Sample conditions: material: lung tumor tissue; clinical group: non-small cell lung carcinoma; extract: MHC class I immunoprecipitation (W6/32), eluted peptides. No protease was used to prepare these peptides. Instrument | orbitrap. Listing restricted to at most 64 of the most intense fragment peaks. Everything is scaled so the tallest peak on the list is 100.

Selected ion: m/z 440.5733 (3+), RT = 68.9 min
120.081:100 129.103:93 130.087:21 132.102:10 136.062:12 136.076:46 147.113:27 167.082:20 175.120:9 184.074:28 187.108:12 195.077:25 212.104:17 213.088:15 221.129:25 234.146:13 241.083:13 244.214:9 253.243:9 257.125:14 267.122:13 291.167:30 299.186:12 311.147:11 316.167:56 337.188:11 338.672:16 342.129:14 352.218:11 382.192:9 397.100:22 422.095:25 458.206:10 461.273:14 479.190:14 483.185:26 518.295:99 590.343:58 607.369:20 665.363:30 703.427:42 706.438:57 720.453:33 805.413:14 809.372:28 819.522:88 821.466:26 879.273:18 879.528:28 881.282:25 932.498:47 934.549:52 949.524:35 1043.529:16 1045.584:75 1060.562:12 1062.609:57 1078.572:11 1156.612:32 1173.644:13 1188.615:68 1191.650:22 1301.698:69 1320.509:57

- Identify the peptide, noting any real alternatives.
  - QEQDVLYRRL, probability 99%

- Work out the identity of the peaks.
  y6 819.522
y8-NH3 1045.584
b9 1188.615
y4-NH3 590.343
y8 1062.609
y7 934.549
imm. Y 136.076
y5-NH3 703.427
y5 720.453
b4-H2O 483.185
y9 1191.650
y4 607.369
y9-H2O 1173.644
b2-NH3 241.083
y5-NH3++ 352.218
y1 132.102